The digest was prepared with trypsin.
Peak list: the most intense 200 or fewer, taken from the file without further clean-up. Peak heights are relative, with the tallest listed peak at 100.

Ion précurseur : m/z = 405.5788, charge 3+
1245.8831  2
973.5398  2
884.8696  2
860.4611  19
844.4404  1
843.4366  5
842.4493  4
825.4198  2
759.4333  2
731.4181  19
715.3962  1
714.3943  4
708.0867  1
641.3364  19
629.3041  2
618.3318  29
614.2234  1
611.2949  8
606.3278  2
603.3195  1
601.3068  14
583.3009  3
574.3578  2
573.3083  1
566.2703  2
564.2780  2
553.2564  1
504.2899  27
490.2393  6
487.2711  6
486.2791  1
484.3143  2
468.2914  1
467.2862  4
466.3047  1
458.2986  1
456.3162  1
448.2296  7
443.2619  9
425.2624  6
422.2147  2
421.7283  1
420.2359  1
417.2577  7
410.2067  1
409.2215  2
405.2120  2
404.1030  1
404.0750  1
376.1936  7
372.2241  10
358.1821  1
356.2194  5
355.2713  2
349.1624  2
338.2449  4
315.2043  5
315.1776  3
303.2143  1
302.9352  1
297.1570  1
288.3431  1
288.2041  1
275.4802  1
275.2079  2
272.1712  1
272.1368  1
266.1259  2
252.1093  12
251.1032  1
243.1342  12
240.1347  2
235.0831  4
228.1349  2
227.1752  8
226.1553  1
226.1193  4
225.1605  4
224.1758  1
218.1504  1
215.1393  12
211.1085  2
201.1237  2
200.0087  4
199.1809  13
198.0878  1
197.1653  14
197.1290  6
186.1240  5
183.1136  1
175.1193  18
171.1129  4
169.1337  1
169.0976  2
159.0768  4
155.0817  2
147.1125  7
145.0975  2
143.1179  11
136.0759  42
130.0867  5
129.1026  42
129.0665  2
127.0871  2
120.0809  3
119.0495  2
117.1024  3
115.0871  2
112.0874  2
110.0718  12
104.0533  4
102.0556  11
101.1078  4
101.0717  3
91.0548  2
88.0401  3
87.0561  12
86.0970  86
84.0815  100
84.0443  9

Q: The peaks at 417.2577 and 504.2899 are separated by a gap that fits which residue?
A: Observed difference: 87.0322. Matching residue: serine (S). Residue mass: 87.0320.

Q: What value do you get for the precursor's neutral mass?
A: Computed: 1213.715 Da. Method: (m/z − 1.00728) × 3.

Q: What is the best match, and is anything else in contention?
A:
* KILELNSNRK - 99%

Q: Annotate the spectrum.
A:
84.0443 → immonium E-H2O
84.0815 → immonium K-NH3
86.0970 → immonium L/I
87.0561 → immonium N
101.1078 → a1
102.0556 → immonium E
112.0874 → immonium R-NH3
129.1026 → y1-H2O
130.0867 → y1-NH3
147.1125 → y1
169.1337 → b3-H2O++
224.1758 → b2-H2O
225.1605 → b2-NH3
303.2143 → y2
338.2449 → b3-NH3
355.2713 → b3
356.2194 → internal ILE
358.1821 → internal SNR
417.2577 → y3
421.7283 → y7-H2O++
456.3162 → a4
466.3047 → b4-H2O
467.2862 → b4-NH3
468.2914 → b4-NH3 isotope
484.3143 → b4
486.2791 → y4-H2O
487.2711 → y8++
504.2899 → y4
601.3068 → y5-NH3
618.3318 → y5
714.3943 → y6-NH3
715.3962 → y6-NH3 isotope
731.4181 → y6
842.4493 → y7-H2O
843.4366 → y7-NH3
844.4404 → y7-NH3 isotope
860.4611 → y7
973.5398 → y8
Likely also present: NHPVYYAGPAK/3 at m/z 406.21, with y2 218.1504, b2 252.1093, y3 315.2043, b3 349.1624, y4 372.2241, y5 443.2619, b4 448.2296, y6 606.3278, b5 611.2949